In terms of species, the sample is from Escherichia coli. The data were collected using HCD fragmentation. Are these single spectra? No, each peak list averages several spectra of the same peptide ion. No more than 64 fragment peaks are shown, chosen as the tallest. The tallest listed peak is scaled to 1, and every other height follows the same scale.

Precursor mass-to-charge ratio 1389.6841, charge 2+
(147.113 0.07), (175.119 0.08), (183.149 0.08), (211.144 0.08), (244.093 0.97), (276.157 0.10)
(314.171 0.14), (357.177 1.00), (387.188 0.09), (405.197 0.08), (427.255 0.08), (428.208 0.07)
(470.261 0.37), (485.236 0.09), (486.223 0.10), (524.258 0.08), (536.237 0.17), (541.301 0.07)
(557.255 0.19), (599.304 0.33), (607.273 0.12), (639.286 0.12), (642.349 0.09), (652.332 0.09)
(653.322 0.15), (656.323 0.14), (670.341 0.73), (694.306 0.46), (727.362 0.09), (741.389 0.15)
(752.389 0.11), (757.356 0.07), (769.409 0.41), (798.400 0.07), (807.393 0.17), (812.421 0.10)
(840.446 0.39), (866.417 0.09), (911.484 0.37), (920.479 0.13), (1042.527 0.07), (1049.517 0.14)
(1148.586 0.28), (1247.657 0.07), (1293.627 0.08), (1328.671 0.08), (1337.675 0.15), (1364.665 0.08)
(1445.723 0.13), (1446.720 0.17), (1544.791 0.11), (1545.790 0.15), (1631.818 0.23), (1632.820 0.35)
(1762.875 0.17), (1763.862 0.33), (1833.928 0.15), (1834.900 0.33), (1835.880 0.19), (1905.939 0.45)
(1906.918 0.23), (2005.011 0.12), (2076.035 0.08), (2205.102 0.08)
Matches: {"DQIIEAVAAMSVM[Carbamidomethyl]DVVELISAMEEK": "probable"}
Monoisotopic mass: 2777.3537 Da
Explained intensity: 56%
Bonds covered: 20 of 24
From protein: Large ribosomal subunit protein bL12 (rplL, P0A7K2)
Location: 6-30
Organism: Escherichia coli
Stretches of unproven order: D1-Q2, S11-D14
Fragment annotation:
mz,ion
147.113,y1
244.093,b2
276.157,y2
314.171,int IEA
357.177,b3
387.188,y3-H2O
405.197,y3
427.255,int IIEA
470.261,b4
536.237,y4
599.304,b5
607.273,y5
642.349,a6
652.332,b6-H2O
670.341,b6
694.306,y6
752.389,b7-NH3
769.409,b7
807.393,y7
840.446,b8
911.484,b9
920.479,y8
1042.527,b10
1049.517,y9
1148.586,y10
1247.657,y11